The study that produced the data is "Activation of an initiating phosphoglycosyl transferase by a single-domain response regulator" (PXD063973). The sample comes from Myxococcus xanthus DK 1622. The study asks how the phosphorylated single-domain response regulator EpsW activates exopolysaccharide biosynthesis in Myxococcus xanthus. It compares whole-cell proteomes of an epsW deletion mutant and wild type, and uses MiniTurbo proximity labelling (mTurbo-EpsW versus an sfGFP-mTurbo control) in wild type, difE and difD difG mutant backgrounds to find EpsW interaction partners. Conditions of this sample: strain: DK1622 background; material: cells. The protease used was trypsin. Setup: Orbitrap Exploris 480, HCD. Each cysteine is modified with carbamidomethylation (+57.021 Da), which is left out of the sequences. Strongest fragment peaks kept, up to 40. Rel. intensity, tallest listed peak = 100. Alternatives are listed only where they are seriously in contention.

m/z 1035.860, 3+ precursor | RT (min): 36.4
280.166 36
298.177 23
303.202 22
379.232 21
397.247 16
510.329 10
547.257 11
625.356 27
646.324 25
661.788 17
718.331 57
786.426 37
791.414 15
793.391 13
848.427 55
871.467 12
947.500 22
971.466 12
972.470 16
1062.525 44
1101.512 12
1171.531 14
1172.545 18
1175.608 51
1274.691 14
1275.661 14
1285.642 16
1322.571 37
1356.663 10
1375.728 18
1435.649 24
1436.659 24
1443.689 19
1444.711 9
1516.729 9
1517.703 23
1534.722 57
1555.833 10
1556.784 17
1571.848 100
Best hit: IGM[+15.9949]TQVFNDEGNLVPVTVIDVGTCQVVGK 99%
Modifications: oxidation on M3
Chemical formula: C134H221N35O45S2
Explained intensity: 71%
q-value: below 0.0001
Protein: Large ribosomal subunit protein uL3 (rplC, Q1D706)
Residues: 9-37
Species: Myxococcus xanthus
Neutral mass: 3104.558 Da
Peaks accounted for:
303.202 → y3 +VGK
791.414 → y7
848.427 → y8 +G
947.500 → y9 +V
1062.525 → y10 +D
1175.608 → y11 +I
1274.691 → y12 +V
1375.728 → y13 +T
1571.848 → y15 +PV
786.426 → y15(2+)
547.257 → b5
646.324 → b6 +V
793.391 → b7 +F
1322.571 → b12
1435.649 → b13 +L
1534.722 → b14 +V
1517.703 → b14-17
280.166 → PVT-18 internal
298.177 → PVT internal
397.247 → VPVT internal
510.329 → PVTVI internal
625.356 → PVTVID internal
1436.659 → b13 isotope